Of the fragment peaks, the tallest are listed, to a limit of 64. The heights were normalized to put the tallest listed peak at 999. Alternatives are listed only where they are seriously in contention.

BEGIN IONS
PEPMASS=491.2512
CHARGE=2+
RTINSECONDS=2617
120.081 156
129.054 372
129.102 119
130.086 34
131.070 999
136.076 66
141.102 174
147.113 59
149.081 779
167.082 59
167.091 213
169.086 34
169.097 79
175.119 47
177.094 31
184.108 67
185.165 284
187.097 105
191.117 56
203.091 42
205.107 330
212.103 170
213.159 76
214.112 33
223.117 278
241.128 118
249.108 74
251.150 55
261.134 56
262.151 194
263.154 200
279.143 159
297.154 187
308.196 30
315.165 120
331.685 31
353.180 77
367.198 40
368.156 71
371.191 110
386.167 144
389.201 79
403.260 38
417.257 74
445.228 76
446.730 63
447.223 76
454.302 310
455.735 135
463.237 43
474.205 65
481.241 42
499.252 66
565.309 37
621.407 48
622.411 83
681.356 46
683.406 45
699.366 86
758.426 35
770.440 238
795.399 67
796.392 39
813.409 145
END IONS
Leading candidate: APNSILHTE
Assignment confidence: 0.99
Mods: none
Observed mass: 980.488 Da
Cleavage: one end was not made by the enzyme
Stretches of unproven order: S4-I5, T8-E9
Identified fragments: {"141.102": "a2", "169.097": "b2", "249.108": "y2", "368.156": "y3-H2O", "386.167": "y3", "446.730": "y8-H2O^2", "447.223": "y8-NH3^2", "455.735": "y8^2", "481.241": "y4-H2O", "499.252": "y4", "681.356": "y6-H2O", "699.366": "y6", "795.399": "y7-H2O", "813.409": "y7"}

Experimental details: Source organism: Marchantia polymorpha. The sample was digested using trypsin. MS/MS on Orbitrap Exploris 480, fragmentation by HCD.